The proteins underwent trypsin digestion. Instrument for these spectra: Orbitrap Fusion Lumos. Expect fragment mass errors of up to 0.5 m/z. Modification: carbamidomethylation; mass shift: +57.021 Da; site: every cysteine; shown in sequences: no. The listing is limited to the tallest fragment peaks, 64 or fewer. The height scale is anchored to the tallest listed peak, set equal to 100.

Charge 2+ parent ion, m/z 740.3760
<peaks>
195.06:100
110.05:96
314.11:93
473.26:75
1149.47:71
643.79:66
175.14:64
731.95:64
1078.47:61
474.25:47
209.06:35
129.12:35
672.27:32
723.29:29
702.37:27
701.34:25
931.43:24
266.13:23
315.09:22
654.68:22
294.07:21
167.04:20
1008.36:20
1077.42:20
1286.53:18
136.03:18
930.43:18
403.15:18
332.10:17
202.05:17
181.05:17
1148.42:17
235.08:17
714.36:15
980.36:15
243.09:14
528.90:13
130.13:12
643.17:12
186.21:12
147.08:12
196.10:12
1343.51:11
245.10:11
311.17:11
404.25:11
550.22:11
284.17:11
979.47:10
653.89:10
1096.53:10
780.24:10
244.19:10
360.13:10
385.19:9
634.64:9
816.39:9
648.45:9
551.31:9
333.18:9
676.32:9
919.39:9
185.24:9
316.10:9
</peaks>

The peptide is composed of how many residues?
It contains 13 residues.

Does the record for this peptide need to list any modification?
The answer is no.

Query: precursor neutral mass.
It comes to 1478.737 Da, via (m/z − 1.00728) × 2.

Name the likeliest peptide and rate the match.
HGHAFNDLDLGKR (secure)

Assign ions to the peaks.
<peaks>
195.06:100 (b2)
110.05:96 (none)
314.11:93 (b3-H2O)
473.26:75 (y4)
1149.47:71 (none)
643.79:66 (y11^2)
175.14:64 (y1)
731.95:64 (none)
1078.47:61 (none)
474.25:47 (none)
209.06:35 (none)
129.12:35 (none)
672.27:32 (y12^2)
723.29:29 (none)
702.37:27 (none)
701.34:25 (y6)
931.43:24 (none)
266.13:23 (none)
315.09:22 (none)
654.68:22 (none)
294.07:21 (none)
167.04:20 (a2)
1008.36:20 (none)
1077.42:20 (y9)
1286.53:18 (none)
136.03:18 (none)
930.43:18 (y8)
403.15:18 (b4)
332.10:17 (b3)
202.05:17 (none)
181.05:17 (none)
1148.42:17 (y10)
235.08:17 (none)
714.36:15 (none)
980.36:15 (none)
243.09:14 (none)
528.90:13 (none)
130.13:12 (none)
643.17:12 (none)
186.21:12 (none)
147.08:12 (none)
196.10:12 (none)
1343.51:11 (none)
245.10:11 (none)
311.17:11 (none)
404.25:11 (none)
550.22:11 (b5)
284.17:11 (none)
979.47:10 (none)
653.89:10 (none)
1096.53:10 (none)
780.24:10 (none)
244.19:10 (none)
360.13:10 (y3)
385.19:9 (b4-H2O)
634.64:9 (none)
816.39:9 (y7)
648.45:9 (none)
551.31:9 (none)
333.18:9 (none)
676.32:9 (none)
919.39:9 (none)
185.24:9 (none)
316.10:9 (none)
</peaks>

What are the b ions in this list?
b2, b3, b4 and b5.

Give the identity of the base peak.
m/z 195.06 is assigned as b2, that is, the first 2 residues (HG), charge 1+.